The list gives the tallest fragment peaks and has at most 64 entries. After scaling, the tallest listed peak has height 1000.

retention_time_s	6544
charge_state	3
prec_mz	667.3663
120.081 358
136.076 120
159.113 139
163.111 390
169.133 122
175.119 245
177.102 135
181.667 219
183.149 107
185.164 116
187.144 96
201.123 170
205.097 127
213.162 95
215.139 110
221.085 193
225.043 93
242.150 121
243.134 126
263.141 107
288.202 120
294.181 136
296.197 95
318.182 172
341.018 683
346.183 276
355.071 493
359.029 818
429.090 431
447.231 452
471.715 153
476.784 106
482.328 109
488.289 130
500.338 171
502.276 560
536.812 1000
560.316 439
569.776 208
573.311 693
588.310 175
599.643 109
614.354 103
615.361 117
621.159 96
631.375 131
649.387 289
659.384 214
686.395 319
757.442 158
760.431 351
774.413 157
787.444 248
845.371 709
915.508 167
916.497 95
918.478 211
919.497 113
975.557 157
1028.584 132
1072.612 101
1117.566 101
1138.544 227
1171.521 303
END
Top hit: GFLEVETPVLQTLAGGAAAR - 0.99
Elemental formula: C89H146N24O28; Matched intensity: 25%; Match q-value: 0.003; Source protein: Lysine--tRNA ligase 1 (lysS1, P9WFU9); Location: 196-215; Order not shown by the fragments: G1-F2, V5-V9, G15-A19
Peak assignments:
120.081	F immonium
175.119	y(1)
177.102	a(2)
205.097	b(2)
242.150	int(LAG)
318.182	b(3)
447.231	b(4)
502.276	y(6)
573.311	y(7)
686.395	y(8)
787.444	y(9)
915.508	y(10)
1028.584	y(11)

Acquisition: The sample derives from Mycobacterium tuberculosis H37Rv. Enzymatic digestion was performed using trypsin. Spectra from Orbitrap Eclipse.